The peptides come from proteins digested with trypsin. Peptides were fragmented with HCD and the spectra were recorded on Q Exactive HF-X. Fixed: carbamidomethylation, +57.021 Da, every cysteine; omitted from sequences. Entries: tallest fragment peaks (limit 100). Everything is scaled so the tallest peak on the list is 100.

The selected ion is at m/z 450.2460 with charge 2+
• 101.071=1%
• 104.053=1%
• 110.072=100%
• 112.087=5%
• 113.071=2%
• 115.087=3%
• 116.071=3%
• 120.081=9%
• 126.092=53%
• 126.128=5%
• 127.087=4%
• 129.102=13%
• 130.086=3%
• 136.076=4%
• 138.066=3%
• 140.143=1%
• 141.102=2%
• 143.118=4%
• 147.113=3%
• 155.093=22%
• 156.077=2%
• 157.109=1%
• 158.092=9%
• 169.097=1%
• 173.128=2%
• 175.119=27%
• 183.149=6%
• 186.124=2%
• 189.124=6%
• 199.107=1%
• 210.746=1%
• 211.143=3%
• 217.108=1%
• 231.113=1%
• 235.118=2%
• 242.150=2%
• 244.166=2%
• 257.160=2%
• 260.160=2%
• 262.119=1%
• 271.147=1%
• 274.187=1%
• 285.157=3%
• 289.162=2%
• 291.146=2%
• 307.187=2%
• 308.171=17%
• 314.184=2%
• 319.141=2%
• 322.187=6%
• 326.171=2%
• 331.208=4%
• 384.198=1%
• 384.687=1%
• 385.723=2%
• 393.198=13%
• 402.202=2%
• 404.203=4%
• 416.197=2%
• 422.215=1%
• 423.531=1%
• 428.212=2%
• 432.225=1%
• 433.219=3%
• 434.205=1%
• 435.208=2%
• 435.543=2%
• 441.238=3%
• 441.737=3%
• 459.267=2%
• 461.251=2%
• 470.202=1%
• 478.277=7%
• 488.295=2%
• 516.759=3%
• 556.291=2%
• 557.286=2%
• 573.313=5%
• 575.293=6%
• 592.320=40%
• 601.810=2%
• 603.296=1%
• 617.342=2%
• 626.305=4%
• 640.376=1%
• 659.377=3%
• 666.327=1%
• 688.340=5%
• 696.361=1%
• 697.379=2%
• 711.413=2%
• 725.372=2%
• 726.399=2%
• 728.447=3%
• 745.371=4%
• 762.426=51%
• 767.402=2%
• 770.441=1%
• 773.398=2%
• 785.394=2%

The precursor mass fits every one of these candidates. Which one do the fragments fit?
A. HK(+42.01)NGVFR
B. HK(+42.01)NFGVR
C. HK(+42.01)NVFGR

B, sequence HK(+42.01)NFGVR. Matched b and y ions stand at 8 for A, 10 for B and 7 for C.

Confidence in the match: firm, 99%
Peaks accounted for:
  110.072 H immonium
  112.087 R-NH3 immonium
  120.081 F immonium
  126.092 K(ac)-NH3 immonium
  143.118 K(ac) immonium
  157.109 y1-H2O
  158.092 y1-NH3
  175.119 y1
  257.160 y2-NH3
  262.119 NF internal
  274.187 y2
  285.157 K(+42.01)N internal
  291.146 b2-NH3
  308.171 b2
  314.184 y3-NH3
  319.141 NFG internal
  331.208 y3
  404.203 b3-H2O
  422.215 b3
  432.225 K(+42.01)NF internal
  441.238 precursor-H2O++
  441.737 precursor-NH3++
  461.251 y4-NH3
  478.277 y4
  575.293 y5-NH3
  592.320 y5
  626.305 b5
  697.379 a6
  725.372 b6
  762.426 y6